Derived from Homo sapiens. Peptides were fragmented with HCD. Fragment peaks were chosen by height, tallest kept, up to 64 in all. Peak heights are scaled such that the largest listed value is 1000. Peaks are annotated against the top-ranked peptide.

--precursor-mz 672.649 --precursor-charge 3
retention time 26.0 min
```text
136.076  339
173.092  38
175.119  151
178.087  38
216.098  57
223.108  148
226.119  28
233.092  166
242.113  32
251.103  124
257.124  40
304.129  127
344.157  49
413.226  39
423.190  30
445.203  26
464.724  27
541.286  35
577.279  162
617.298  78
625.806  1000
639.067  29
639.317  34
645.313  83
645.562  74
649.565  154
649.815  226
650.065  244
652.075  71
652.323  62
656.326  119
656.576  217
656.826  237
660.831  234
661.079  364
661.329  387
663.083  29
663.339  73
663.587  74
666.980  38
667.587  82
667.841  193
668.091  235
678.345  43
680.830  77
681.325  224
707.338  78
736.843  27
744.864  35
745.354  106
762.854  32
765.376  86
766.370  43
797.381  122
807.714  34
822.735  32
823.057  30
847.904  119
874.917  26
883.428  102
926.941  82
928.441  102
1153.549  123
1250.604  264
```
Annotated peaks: imm. Y (136.076); AT internal (173.092); y1 (175.119); SQ internal (216.098); a2 (223.108); QP internal (226.119); b2-H2O (233.092); b2 (251.103); QQ internal (257.124); b3-H2O (304.129); SQQ internal (344.157); y3 (413.226); b4 (423.190); TSQQ internal (445.203); y7++ (464.724); y4 (541.286); y9++ (577.279); y10-NH3++ (617.298); y10++ (625.806); p-NH3+++ (666.980); y5 (678.345); y11-H2O++ (680.830); y11-NH3++ (681.325); y12-H2O++ (744.864); y12-NH3++ (745.354); y6 (765.376); y13++ (797.381); y14++ (847.904); y15-NH3++ (874.917); y15++ (883.428); y16++ (926.941); y7 (928.441); y9 (1153.549); y10 (1250.604)
Assignment: YSATSQQPPQYSHQTHR
ID confidence: very strong
Mods: none; Monoisotopic mass: 2014.9246 Da; Explained intensity: 54%; Bonds covered: 12 of 16; Protein: Cyclin-dependent kinase 8 (CDK8, P49336); Protein positions: 447-463; Neutral mass: 2014.925 Da; Stretches of unproven order: S5-Q7, P9-Q10, T15-H16